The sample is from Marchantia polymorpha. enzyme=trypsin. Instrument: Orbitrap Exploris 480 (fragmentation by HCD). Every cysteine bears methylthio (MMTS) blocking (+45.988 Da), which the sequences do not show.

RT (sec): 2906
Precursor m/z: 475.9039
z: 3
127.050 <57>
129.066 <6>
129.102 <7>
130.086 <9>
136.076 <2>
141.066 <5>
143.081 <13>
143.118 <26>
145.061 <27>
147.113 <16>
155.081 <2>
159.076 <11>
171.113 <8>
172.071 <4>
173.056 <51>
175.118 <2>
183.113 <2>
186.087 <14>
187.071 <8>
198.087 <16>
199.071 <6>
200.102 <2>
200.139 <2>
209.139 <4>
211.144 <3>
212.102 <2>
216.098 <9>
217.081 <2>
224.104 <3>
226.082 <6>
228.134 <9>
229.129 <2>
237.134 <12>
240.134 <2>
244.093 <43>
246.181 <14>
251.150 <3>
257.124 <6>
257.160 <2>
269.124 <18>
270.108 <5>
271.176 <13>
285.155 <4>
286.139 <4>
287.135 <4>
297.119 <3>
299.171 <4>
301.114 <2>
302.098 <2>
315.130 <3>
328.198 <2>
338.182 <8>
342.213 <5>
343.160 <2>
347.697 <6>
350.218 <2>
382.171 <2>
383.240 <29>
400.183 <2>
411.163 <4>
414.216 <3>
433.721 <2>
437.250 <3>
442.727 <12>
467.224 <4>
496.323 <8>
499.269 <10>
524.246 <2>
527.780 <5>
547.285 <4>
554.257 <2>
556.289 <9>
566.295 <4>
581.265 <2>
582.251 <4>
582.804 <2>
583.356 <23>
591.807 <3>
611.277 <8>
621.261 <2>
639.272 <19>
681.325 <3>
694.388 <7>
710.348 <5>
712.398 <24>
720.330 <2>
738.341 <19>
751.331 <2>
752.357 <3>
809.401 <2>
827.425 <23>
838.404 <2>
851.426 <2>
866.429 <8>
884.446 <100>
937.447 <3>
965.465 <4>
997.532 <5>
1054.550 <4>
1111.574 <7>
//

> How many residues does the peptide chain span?
15 residues long.

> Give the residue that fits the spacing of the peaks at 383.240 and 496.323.
The residue mass of leucine or isoleucine (L/I) is 113.084, which matches the gap of 113.083.

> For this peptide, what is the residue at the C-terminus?
K (lysine).

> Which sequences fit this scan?
GDAAGGLGDESLHVK
How sure: near certain, 99%

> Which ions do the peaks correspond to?
884.446 [y8]; 173.056 [b2]; 244.093 [b3]; 383.240 [y3]; 145.061 [a2]; 143.118 [GL-28 internal]; 712.398 [y6]; 827.425 [y7]; 583.356 [y5]; 147.113 [y1]; 246.181 [y2]; 186.087 [AGG internal]; 143.081 [AA internal]; 237.134 [HV internal]; 442.727 [y8^2]; 159.076 [DA-28 internal]; 499.269 [y9^2]; 228.134 [GGL internal]; 130.086 [y1-17]; 216.098 [a3]; 556.289 [y11^2]; 187.071 [DA internal]; 338.182 [SLH internal]; 866.429 [y8-18]; 496.323 [y4]; 171.113 [GL internal]; 694.388 [y6-18]; 1111.574 [y11]; 129.102 [y1-18]; 226.082 [b3-18]; 257.124 [AAGG internal]; 129.066 [AG internal]; 347.697 [y6-18^2]; 199.071 [ES-18 internal]; 527.780 [y10^2]; 997.532 [y9]; 467.224 [ESLH internal]; 547.285 [y11-18^2]; 299.171 [AGGL internal]; 209.139 [HV-28 internal]; 1054.550 [y10]; 286.139 [LGD internal]; 287.135 [a4]; 411.163 [b6-18]; 285.155 [GGLG internal]; 414.216 [y7^2]; 591.807 [y12^2]; 315.130 [b4]; 297.119 [b4-18]; 251.150 [LH internal]; 437.250 [SLHV internal]; 200.102 [AAG internal]; 350.218 [LHV internal]; 582.804 [y12-18^2]; 433.721 [y8-18^2]; 302.098 [GDE internal]; 524.246 [b7-18]; 343.160 [GLGD internal]; 217.081 [ES internal]; 581.265 [b8-18]

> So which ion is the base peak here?
The ion y8 accounts for m/z 884.446: the last 8 residues (GDESLHVK), charge 1+.

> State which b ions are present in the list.
b2, b3 and b4.